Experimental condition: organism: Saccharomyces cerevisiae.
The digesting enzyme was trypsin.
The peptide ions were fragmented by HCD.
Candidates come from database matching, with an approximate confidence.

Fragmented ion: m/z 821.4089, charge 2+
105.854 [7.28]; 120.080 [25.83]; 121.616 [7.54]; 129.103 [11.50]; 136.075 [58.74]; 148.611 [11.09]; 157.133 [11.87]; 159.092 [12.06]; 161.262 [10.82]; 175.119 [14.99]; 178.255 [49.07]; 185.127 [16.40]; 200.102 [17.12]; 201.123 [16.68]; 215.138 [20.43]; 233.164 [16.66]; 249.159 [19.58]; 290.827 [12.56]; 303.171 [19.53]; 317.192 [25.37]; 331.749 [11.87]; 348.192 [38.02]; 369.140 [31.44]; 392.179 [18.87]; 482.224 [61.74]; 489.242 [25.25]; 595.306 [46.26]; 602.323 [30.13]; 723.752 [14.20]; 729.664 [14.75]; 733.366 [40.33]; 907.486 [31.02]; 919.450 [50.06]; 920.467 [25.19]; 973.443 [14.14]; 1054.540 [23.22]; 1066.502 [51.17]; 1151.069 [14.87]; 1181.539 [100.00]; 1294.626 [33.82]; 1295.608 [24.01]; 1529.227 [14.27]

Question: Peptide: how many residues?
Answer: Number of residues: 14.

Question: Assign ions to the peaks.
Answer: 175.12 y1+, 317.19 y3+, 489.24 y5+, 602.32 y6+, 733.37 y7+, 919.45 y8+, 1066.50 y9+, 1181.54 y10+, 1294.63 y11+, 185.13 b2+, 348.19 b3+, 157.13 a2+, 392.18 int. YID, 120.08 immonium F, 136.08 immonium Y, 159.09 immonium W

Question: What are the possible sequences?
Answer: {"ALYIDFWMLGDAAR": 0.99}